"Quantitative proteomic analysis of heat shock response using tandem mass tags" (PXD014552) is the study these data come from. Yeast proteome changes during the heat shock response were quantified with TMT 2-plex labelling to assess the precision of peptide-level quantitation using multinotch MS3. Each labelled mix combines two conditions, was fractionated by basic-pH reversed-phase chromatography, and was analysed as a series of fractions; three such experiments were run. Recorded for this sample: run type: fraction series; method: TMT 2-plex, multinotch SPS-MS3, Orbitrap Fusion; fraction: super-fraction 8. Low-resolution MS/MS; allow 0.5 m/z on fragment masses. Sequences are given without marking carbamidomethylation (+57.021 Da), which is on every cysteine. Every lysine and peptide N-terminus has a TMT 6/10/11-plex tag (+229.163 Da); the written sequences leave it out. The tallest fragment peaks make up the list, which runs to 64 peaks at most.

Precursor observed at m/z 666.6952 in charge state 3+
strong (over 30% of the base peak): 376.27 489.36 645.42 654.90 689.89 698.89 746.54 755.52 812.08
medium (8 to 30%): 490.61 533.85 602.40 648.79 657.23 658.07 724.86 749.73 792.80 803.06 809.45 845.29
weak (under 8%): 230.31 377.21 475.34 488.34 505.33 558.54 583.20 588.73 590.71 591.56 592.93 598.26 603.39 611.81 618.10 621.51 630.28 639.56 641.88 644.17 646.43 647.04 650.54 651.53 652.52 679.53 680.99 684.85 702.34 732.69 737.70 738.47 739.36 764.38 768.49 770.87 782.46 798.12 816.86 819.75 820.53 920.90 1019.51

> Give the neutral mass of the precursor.
1997.064 Da, from (m/z − 1.00728) × 3.

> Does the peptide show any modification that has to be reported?
Negative.

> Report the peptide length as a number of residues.
13 amino acid residues.

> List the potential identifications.
CFINSNTDQSLIK
Est. probability: 99%

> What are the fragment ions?
376.27 y1, 377.21 y1 iso1, 489.36 y2, 533.85 b7++, 602.40 y3, 603.39 y3 iso1, 689.89 b10-H2O++, 698.89 b10++, 746.54 b11-H2O++, 755.52 b11++, 764.38 b4, 803.06 b12-H2O++, 812.08 b12++

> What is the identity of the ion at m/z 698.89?
The ion observed at m/z 698.89 is b10++. It represents the first 10 residues (CFINSNTDQS), charge 2+.